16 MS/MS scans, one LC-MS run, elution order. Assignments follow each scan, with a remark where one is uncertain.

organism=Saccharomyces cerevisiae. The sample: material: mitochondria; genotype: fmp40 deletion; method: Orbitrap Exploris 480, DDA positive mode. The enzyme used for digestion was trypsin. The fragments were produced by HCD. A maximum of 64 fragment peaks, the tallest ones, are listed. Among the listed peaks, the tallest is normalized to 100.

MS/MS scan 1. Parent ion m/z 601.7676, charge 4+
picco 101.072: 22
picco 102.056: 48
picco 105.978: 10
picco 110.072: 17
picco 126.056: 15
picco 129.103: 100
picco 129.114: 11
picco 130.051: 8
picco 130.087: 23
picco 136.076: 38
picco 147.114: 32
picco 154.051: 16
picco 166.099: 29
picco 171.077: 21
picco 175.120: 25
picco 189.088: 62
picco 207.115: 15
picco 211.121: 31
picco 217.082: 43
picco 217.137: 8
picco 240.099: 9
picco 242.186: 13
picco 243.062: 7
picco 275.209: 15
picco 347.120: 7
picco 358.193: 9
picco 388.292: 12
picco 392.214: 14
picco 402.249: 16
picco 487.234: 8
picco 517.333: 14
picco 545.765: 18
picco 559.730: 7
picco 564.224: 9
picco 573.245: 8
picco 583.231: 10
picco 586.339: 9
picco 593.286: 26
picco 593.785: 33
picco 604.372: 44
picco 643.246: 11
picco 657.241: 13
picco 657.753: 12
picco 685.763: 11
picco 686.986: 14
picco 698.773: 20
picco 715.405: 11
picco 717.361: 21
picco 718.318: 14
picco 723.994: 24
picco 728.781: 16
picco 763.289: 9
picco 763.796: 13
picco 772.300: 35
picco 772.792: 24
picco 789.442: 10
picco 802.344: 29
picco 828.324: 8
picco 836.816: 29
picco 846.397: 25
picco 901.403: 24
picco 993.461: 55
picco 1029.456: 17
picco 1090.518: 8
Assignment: SEESKENNEDLTEEQSEIKK plus a potassium ion in place of a proton (+37.956 Da), site not determined
Conf.: 90%
Could also be: -
What each peak is:
129.103 y1-H2O
189.088 a2
102.056 E immonium
604.372 y5
217.082 b2
772.300 b13++
147.114 y1
836.816 b14++
130.087 y1-NH3
101.072 Q immonium
698.773 b12-H2O++
275.209 y2
517.333 y4
686.986 y17+++
657.241 b11++
763.796 b13-H2O++ iso1
388.292 y3
715.405 y6-NH3
763.289 b13-H2O++

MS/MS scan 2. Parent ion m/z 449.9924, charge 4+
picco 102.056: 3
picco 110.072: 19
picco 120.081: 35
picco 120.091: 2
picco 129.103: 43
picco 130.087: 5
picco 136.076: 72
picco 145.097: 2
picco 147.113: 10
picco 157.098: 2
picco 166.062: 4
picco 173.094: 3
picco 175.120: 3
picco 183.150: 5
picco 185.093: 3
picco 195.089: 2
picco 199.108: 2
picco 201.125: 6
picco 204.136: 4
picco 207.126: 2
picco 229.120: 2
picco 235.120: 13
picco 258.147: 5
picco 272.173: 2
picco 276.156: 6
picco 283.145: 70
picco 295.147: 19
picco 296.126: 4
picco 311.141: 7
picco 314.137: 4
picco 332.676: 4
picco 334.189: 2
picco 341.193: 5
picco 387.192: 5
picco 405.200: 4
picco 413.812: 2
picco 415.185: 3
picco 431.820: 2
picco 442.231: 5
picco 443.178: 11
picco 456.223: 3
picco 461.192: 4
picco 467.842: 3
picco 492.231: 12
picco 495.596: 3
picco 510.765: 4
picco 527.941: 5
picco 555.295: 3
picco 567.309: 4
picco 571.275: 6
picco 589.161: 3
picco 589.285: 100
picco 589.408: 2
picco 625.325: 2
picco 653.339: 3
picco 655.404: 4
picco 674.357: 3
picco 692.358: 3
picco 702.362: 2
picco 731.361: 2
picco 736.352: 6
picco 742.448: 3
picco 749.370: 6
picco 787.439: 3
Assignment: SKPHVN[Deamidated]IGTIGHVDHGK
Conf.: 85%
Could also be: -
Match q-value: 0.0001
What each peak is:
129.103 y1-H2O
110.072 H immonium
147.113 y1
749.370 y7
341.193 y3
527.941 y15+++
130.087 y1-NH3
204.136 y2
510.765 y10++
332.676 b6++
567.309 y11++
456.223 y4
555.295 y5
674.357 y13++
692.358 y6
495.596 y14+++
731.361 y7-H2O
199.108 b2-NH3
157.098 b3++

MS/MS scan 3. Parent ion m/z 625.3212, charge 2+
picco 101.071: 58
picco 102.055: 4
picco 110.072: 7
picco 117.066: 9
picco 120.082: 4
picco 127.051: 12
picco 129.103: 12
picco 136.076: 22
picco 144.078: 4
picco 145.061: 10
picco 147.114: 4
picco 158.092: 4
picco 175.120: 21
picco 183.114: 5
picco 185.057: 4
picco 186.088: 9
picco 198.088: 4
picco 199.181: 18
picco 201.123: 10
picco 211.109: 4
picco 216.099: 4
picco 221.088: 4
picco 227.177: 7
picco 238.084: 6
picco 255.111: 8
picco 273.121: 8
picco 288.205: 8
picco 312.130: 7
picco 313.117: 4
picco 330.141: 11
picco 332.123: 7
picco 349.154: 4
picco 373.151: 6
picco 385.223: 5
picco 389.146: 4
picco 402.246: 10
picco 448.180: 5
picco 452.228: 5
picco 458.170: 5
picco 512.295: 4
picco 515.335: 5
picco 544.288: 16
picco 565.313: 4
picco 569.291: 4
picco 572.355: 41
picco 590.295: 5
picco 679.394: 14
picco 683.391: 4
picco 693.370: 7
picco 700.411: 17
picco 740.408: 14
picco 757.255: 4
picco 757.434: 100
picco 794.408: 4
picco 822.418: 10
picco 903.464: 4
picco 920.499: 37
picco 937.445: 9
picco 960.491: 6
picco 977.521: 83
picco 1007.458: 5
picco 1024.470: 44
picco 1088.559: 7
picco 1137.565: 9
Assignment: GSQGYGQGLNLR
Conf.: 99%
Could also be: -
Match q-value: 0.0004
Peptide ends: one end was not made by the enzyme
What each peak is:
757.434 y7
977.521 y9
101.071 Q immonium
572.355 y5
920.499 y8
136.076 Y immonium
175.120 y1
700.411 y6
740.408 y7-NH3
127.051 b2-H2O
330.141 b4
402.246 y3
145.061 b2
117.066 a2
186.088 int(QG)
255.111 b3-H2O
288.205 y2
273.121 b3
312.130 b4-H2O
1088.559 y10-NH3
960.491 y9-NH3
385.223 y3-NH3
515.335 y4
158.092 y1-NH3
683.391 y6-NH3
349.154 int(QGY)
313.117 b4-NH3
198.088 int(SQ-H2O)
903.464 y8-NH3
216.099 int(SQ)

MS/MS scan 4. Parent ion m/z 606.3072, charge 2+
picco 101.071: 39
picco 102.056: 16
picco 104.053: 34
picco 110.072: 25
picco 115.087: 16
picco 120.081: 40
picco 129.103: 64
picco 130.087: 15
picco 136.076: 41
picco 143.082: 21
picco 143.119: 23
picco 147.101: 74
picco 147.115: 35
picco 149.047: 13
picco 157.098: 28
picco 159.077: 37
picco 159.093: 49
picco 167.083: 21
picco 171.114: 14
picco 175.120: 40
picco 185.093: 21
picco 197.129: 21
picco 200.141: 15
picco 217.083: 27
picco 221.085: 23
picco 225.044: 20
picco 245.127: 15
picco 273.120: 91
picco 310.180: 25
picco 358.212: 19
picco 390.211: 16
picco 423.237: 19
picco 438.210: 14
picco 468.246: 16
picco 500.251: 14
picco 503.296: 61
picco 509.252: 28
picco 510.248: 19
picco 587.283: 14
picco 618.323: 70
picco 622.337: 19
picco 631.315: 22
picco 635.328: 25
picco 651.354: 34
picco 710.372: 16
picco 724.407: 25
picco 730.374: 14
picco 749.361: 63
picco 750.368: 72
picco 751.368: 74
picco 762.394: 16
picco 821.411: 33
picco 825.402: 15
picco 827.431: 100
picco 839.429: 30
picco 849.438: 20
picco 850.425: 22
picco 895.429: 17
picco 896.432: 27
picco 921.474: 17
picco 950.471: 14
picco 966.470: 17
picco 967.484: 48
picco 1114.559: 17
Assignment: PSFTQPLMYK
Conf.: 75%
Could also be: -
What each peak is:
129.103 y1-H2O
136.076 Y immonium
120.081 F immonium
101.071 Q immonium
147.115 y1
104.053 M immonium
651.354 y5
157.098 a2
310.180 y2
185.093 b2
167.083 b2-H2O
1114.559 y9
762.394 y6-NH3
390.211 y6++
130.087 y1-NH3

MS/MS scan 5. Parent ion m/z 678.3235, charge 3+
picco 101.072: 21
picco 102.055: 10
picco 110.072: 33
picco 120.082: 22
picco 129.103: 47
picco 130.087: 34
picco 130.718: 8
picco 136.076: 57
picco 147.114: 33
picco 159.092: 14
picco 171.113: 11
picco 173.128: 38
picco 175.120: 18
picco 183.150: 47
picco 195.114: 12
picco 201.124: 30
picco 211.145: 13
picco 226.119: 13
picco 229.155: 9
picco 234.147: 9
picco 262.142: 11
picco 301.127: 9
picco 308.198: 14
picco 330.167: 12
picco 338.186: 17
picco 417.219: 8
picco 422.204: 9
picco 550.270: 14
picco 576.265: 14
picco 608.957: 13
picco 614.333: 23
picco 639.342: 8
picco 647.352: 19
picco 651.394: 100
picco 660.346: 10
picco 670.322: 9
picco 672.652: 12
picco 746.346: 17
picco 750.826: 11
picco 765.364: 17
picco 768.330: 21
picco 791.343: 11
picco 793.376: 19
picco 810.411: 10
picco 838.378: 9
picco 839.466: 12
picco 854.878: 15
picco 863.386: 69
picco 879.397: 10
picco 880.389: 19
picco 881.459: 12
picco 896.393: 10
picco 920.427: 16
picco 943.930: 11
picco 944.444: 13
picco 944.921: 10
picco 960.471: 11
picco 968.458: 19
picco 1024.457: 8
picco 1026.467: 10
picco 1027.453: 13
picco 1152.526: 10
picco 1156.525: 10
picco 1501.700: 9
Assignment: PPLPQNYAQQQPSNWDK and a sodium ion in place of a proton (+21.982 Da), position not fixed by the fragments
Conf.: 90%
Could also be: -
What each peak is:
863.386 y14++
136.076 Y immonium
129.103 y1-H2O
130.087 y1-NH3
147.114 y1
768.330 y6
101.072 Q immonium
968.458 y16++
647.352 b6
854.878 y14-NH3++
308.198 b3
159.092 W immonium
881.459 b8
195.114 b2
672.652 precursor-NH3+++
750.826 y12++
810.411 b7
1152.526 y9
896.393 y7
1024.457 y8

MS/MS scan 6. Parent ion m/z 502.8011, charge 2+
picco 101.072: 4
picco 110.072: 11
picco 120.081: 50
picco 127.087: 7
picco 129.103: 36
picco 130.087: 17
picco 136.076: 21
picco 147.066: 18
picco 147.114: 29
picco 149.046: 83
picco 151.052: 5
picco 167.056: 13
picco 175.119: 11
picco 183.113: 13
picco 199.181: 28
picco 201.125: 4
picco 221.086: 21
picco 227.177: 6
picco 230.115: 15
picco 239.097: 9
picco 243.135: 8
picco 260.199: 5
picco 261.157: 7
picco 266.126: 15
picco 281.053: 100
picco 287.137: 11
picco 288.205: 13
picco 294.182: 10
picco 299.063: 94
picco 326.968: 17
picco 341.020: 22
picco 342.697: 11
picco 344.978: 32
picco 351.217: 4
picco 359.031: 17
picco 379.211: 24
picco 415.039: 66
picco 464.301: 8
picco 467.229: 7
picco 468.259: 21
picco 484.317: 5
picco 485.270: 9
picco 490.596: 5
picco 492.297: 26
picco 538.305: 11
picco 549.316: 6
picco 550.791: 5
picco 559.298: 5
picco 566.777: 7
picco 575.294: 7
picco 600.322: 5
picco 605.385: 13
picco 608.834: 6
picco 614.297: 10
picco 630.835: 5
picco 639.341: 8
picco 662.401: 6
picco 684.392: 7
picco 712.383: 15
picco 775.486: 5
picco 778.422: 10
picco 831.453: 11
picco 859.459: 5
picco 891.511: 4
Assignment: ILGAHIIGPN
Conf.: 75%
Could also be: -
What each peak is:
199.181 a2
492.297 b5
230.115 y2
605.385 b6
287.137 y3
110.072 H immonium
778.422 y8
464.301 a5
227.177 b2
775.486 b8
891.511 y9

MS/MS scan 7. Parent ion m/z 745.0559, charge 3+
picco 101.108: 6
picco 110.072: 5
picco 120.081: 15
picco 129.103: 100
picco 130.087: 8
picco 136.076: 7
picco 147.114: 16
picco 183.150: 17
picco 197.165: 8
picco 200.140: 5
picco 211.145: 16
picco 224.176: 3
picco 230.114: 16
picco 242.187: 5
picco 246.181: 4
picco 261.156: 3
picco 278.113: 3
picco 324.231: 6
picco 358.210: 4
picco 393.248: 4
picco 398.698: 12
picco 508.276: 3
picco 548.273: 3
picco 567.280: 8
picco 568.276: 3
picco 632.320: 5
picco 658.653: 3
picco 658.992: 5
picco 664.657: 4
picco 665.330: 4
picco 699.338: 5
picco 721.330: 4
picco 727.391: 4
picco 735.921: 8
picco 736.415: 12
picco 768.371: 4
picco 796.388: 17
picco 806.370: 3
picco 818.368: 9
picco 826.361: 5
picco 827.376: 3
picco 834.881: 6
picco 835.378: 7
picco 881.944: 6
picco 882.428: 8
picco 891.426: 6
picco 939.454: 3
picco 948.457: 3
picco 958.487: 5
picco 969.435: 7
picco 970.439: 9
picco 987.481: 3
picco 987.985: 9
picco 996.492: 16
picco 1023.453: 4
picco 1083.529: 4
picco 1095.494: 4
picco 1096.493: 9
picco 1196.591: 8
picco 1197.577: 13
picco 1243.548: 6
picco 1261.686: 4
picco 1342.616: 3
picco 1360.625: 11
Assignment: KIPLLGPTLEDHTPPEDKPN and a sodium ion in place of a proton (+21.982 Da), position not fixed by the fragments
Conf.: 40%
Could also be: -
What each peak is:
796.388 y7
230.114 y2
996.492 y18++
398.698 y7++
987.985 y18-NH3++
567.280 int(PPEDK)
835.378 y15++ iso1
324.231 int(IPL)
891.426 y16++
834.881 y15++
101.108 a1
110.072 H immonium
699.338 y6
242.187 b2
826.361 y15-NH3++
358.210 y3
224.176 b2-H2O
987.481 y18-H2O++
806.370 y14++
939.454 y17-NH3++

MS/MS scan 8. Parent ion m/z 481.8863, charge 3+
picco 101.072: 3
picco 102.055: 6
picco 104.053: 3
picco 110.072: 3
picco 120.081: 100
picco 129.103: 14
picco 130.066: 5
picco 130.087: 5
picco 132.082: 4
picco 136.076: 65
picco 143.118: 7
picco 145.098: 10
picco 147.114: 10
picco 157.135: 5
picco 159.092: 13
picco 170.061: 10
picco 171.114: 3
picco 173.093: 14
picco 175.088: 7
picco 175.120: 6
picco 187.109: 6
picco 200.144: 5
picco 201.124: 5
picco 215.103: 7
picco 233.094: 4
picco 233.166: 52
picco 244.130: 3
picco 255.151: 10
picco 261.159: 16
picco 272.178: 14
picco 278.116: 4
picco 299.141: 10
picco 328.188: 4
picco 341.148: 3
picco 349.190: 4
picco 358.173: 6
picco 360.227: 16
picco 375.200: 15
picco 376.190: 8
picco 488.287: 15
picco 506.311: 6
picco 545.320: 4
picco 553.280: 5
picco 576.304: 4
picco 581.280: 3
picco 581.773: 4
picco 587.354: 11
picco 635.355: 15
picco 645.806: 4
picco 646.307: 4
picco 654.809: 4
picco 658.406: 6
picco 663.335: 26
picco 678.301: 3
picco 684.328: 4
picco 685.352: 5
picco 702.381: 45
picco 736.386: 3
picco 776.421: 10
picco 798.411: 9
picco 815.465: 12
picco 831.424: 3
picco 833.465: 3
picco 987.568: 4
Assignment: no peptide assigned

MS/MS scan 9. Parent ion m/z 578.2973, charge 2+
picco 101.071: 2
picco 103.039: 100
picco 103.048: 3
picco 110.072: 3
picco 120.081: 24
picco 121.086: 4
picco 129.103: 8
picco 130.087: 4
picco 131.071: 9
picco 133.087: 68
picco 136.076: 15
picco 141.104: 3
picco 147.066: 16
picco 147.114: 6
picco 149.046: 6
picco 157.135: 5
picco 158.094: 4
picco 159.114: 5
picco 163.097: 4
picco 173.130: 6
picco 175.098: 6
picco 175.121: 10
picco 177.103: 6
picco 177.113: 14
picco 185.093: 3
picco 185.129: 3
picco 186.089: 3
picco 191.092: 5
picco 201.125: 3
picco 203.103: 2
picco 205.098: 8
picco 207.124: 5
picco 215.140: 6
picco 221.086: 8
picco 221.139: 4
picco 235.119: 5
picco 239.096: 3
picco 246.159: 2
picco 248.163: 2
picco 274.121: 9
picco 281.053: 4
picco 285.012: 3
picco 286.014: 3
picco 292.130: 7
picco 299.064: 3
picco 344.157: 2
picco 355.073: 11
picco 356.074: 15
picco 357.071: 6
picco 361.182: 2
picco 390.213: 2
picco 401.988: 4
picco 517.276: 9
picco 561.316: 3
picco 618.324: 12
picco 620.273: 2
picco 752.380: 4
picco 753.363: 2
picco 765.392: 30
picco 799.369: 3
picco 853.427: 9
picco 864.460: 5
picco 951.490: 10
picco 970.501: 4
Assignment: GFSVFTGVGER
Conf.: 99%
Could also be: -
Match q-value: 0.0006
Peptide ends: one end was not made by the enzyme
What each peak is:
765.392 y7
120.081 F immonium
618.324 y6
951.490 y9
175.121 y1
517.276 y5
274.121 b3-H2O
205.098 b2
292.130 b3
177.103 a2
864.460 y8
158.094 y1-NH3
121.086 F immonium iso1
344.157 y3-NH3
361.182 y3

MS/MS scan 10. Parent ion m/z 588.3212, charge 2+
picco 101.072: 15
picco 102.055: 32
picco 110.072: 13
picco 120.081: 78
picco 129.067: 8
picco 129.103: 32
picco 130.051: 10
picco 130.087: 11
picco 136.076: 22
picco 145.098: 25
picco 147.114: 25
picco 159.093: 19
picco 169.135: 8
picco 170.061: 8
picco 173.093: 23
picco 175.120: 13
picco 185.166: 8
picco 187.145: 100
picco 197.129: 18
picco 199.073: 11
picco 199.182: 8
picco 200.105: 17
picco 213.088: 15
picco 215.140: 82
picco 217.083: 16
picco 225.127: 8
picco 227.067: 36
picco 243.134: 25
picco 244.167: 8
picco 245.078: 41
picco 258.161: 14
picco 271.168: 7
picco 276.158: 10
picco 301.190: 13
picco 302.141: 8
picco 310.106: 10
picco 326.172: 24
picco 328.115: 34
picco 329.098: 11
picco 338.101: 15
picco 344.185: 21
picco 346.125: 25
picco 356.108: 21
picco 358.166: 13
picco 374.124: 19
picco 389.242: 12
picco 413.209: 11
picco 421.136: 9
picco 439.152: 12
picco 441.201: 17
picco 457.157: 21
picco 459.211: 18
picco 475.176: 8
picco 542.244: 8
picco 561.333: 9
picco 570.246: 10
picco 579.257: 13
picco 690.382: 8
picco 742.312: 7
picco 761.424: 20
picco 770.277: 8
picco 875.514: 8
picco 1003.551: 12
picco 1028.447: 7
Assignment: TAEIAEFLGPK
Conf.: 95%
Could also be: -
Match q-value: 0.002
Peptide ends: one end was not made by the enzyme
What each peak is:
120.081 F immonium
129.103 y1-H2O
102.055 E immonium
145.098 a2
147.114 y1
173.093 b2
761.424 y7
301.190 y3
1003.551 y9
130.087 y1-NH3
561.333 y5
690.382 y6
244.167 y2

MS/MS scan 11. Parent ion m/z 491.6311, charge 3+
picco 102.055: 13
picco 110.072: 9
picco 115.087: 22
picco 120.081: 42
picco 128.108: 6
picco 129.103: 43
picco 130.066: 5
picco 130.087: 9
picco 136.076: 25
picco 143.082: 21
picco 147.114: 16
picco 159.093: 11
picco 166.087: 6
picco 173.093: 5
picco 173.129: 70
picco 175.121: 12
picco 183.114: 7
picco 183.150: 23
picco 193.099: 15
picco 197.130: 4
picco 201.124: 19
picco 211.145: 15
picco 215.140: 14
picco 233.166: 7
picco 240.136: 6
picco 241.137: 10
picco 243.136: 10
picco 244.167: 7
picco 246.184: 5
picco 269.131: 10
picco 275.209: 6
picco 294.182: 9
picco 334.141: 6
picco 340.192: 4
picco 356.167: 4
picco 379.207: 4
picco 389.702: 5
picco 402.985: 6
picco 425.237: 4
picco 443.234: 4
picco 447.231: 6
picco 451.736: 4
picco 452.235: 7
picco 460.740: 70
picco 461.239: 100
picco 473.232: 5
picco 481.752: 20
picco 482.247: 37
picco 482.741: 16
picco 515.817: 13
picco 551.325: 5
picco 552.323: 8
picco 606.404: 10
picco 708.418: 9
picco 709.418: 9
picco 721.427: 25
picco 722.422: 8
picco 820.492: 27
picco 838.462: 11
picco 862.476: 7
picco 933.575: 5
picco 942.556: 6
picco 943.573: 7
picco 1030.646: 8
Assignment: SIIEPIVN[Deamidated]FALKK
Conf.: 99%
Could also be: -
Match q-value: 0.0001
What each peak is:
173.129 a2
129.103 y1-H2O
120.081 F immonium
820.492 y7
721.427 y6
201.124 b2
147.114 y1
102.055 E immonium
515.817 y9++
606.404 y5
130.087 y1-NH3
1030.646 y9
183.114 b2-H2O
334.141 int(N[Deamidated]FA)
275.209 y2
933.575 y8
425.237 b4-H2O

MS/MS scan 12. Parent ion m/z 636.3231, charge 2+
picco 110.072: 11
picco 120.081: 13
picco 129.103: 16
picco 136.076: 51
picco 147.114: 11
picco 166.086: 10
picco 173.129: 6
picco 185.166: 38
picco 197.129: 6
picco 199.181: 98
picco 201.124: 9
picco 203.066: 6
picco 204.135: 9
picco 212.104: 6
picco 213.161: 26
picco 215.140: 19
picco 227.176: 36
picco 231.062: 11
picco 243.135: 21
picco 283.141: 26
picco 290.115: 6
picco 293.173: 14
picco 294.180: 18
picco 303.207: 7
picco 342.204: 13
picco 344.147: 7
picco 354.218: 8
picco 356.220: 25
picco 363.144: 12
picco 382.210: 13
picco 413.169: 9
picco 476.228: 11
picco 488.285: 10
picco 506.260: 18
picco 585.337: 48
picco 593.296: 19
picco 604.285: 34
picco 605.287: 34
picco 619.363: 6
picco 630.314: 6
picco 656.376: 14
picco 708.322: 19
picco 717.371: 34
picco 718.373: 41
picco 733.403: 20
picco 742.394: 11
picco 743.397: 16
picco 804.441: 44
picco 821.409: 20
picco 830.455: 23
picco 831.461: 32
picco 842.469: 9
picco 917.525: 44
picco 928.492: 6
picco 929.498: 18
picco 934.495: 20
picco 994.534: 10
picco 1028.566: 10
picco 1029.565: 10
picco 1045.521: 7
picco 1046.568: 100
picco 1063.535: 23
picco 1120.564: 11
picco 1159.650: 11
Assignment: DDLSVLMDHVK
Conf.: 35%
Could also be: -
What each peak is:
129.103 y1-H2O
231.062 b2
110.072 H immonium
147.114 y1
742.394 y6
413.169 b4-H2O
344.147 b3
203.066 a2
928.492 y8

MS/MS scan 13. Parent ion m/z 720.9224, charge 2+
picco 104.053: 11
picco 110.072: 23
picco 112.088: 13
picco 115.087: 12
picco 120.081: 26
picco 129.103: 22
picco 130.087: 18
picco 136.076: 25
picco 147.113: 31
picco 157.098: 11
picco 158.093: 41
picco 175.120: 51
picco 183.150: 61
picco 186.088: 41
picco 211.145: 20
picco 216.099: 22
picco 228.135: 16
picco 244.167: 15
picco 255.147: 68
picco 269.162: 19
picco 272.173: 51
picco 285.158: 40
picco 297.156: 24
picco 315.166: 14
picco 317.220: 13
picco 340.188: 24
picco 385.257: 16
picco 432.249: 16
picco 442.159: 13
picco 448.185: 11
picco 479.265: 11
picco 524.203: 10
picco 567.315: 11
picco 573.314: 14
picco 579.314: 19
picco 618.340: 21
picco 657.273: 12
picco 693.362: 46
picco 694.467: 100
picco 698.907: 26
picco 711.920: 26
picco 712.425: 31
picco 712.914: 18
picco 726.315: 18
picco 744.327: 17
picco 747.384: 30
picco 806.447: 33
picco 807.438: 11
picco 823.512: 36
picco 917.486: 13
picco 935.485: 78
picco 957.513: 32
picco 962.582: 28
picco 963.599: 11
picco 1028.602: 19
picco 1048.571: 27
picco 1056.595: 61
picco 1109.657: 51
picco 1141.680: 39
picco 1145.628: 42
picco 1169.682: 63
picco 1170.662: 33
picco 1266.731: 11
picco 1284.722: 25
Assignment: GGTVFREPIVIPR
Conf.: 99%
Could also be: -
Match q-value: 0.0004
Peptide ends: one end was not made by the enzyme
What each peak is:
694.467 y6
255.147 y2-NH3
1169.682 b11
1056.595 b10
183.150 int(PI-CO)
272.173 y2
175.120 y1
1109.657 y9-NH3
158.093 y1-NH3
1141.680 a11
823.512 y7
957.513 b9
712.425 precursor-NH3++
747.384 b7
962.582 y8-NH3
711.920 precursor-H2O++
120.081 F immonium
297.156 b4-H2O
340.188 int(EPI)
216.099 b3
618.340 b6
211.145 int(PI)
1028.602 a10
385.257 y3
315.166 b4
112.088 R-NH3 immonium
479.265 b9++
1266.731 b12

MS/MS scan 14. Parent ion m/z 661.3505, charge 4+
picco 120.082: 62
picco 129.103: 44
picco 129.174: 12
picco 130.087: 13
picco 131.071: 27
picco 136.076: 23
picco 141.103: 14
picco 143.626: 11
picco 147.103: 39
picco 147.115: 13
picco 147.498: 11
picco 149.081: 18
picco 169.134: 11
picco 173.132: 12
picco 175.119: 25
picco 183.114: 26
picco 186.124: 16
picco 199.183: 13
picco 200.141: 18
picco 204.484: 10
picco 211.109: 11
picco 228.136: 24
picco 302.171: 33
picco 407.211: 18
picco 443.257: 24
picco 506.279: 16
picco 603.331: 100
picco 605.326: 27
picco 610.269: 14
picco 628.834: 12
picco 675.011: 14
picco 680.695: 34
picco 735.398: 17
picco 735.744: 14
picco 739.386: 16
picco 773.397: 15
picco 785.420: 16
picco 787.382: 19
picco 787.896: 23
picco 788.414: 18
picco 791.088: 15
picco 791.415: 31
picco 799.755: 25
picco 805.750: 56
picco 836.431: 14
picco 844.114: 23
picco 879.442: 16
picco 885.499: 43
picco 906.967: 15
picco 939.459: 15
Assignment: INPDDRIDILGLAELAPGKPVTMR and a calcium ion in place of two protons (+37.947 Da), position not fixed by the fragments
Conf.: 40%
Could also be: -
What each peak is:
603.331 y5
805.750 y22+++
885.499 y8
680.695 b19+++
302.171 y5++
175.119 y1
228.136 b2
443.257 y8++
787.382 b14++
200.141 a2
407.211 y3
739.386 y14++
506.279 y4
186.124 int(GK)
879.442 b16++
939.459 b8
773.397 y21+++
211.109 b2-NH3

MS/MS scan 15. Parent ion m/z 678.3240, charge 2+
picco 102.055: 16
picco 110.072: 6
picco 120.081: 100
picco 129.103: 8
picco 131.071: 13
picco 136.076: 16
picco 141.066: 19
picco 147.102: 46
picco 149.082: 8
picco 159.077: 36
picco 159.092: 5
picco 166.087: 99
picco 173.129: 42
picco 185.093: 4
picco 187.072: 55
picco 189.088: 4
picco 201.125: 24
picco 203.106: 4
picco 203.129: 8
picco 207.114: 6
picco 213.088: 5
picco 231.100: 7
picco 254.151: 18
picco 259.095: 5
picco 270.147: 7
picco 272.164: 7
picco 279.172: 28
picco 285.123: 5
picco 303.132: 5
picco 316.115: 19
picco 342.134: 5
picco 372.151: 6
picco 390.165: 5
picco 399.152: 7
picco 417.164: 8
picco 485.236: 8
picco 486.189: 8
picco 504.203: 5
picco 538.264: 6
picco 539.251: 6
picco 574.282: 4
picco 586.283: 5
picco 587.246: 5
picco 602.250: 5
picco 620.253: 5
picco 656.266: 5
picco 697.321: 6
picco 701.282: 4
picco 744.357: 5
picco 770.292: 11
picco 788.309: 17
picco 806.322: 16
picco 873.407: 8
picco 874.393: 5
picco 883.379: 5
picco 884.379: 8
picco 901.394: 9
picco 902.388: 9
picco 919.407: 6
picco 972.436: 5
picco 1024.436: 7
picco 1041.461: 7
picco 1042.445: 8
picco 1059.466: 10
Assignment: GEETSTNSIASIF
Conf.: 99%
Could also be: -
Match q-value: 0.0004
Peptide ends: one end was not made by the enzyme
What each peak is:
120.081 F immonium
166.087 y1
187.072 b2
173.129 int(SI-CO)
159.077 a2
279.172 y2
201.125 int(SI)
316.115 b3
254.151 int(SIA-H2O)
788.309 b8-H2O
806.322 b8
102.055 E immonium
1059.466 b11-H2O
902.388 b9-NH3
901.394 b9-H2O
417.164 b4
486.189 b5-H2O
272.164 int(SIA)
399.152 b4-H2O
231.100 int(ET)
919.407 b9
972.436 b10-H2O
285.123 int(STN-H2O)
303.132 int(STN)
259.095 int(EE)
390.165 int(STNS)
213.088 int(ET-H2O)
203.106 int(ET-CO)
701.282 b7-H2O
189.088 int(TS)

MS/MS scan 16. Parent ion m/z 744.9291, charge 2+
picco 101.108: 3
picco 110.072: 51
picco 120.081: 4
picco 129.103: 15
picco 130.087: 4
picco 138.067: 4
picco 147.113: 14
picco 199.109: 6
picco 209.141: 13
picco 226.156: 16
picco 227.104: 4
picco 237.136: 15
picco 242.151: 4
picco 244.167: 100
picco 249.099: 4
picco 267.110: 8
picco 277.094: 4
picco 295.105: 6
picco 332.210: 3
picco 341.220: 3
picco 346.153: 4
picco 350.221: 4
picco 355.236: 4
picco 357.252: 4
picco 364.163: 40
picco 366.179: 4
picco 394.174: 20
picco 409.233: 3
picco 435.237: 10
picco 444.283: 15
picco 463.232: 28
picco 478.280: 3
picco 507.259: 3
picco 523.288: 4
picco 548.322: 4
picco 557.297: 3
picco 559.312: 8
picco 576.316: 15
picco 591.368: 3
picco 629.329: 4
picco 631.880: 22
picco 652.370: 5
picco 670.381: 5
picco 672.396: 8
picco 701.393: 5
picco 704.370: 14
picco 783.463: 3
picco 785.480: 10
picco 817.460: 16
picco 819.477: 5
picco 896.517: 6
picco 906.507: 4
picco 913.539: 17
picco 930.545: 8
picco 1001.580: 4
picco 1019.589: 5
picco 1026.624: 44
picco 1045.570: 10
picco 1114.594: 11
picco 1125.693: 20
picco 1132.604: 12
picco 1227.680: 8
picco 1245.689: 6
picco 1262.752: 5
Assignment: PEHVIQLLDSLPK
Conf.: 99%
Could also be: -
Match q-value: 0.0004
Peptide ends: one end was not made by the enzyme
What each peak is:
244.167 y2
110.072 H immonium
1026.624 y9
364.163 b3
463.232 b4
631.880 y11++
1125.693 y10
913.539 y8
226.156 y2-H2O
817.460 b7
237.136 int(HV)
129.103 y1-H2O
444.283 y4
576.316 b5
147.113 y1
704.370 b6
209.141 int(HV-CO)
1132.604 b10
1114.594 b10-H2O
785.480 y7
1045.570 b9
435.237 a4
672.396 y6
930.545 b8
267.110 int(EH)
1227.680 b11-H2O
559.312 y5
1245.689 b11
896.517 y8-NH3
199.109 a2
1262.752 y11
357.252 y3
366.179 int(EHV)
227.104 b2
249.099 int(EH-H2O)
523.288 b9++
548.322 a5
355.236 int(IQL)
242.151 int(IQ)
130.087 y1-NH3
350.221 int(HVI)
346.153 b3-H2O
409.233 b7++
478.280 int(HVIQ)
101.108 K immonium
341.220 int(VIQ)